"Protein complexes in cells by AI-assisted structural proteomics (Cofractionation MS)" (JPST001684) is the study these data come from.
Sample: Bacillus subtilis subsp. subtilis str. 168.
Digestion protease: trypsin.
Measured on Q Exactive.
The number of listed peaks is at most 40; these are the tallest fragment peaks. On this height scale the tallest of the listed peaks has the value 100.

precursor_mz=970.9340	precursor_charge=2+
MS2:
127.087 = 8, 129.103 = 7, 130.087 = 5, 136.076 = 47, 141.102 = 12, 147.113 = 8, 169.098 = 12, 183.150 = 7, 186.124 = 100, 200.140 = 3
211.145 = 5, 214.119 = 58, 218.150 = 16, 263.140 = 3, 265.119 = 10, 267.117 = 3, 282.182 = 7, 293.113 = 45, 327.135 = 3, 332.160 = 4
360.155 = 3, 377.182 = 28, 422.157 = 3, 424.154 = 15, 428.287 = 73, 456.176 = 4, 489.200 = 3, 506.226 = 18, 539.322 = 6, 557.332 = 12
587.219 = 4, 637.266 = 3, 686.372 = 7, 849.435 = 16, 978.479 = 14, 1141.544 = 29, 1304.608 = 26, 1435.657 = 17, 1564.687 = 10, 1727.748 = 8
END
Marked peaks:
y1 +K 147.113
y2 +A 218.150
y4 +PI 428.287
y5 +E 557.332
y6 +E 686.372
y7 +Y 849.435
y8 +E 978.479
y9 +Y 1141.544
y10 +Y 1304.608
y11 +M 1435.657
y12 +E 1564.687
y13 +Y 1727.748
b2 +NV 214.119
b3 +Y 377.182
b4 +E 506.226
b5 +M 637.266
y1-18 129.103
y1-17 130.087
y2-18 200.140
y5-18 539.322
b3-17 360.155
b4-17 489.200
a2 186.124
internal-PI-28 183.150
internal-PI 211.145
internal-VY 263.140
internal-YE-28 265.119
internal-PIA 282.182
internal-YE 293.113
internal-YY 327.135
internal-EYE 422.157
internal-YEM 424.154
internal-YYE 456.176
internal-YEMY 587.219
immonium Y 136.076
Leading candidate: NVYEMYYEYEEPIAK (99%)
Chemical formula: C90H125N17O29S
Calculated mass: 1939.8550 Da
Explained intensity: 94%
Backbone bonds with an ion: 12 of 14
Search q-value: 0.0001
Protein: Uncharacterized protein YdcI (ydcI, O31489)
Residues: 206-220
Taxon: Bacillus subtilis
Residues whose order the peaks leave open: N1-V2, P12-I13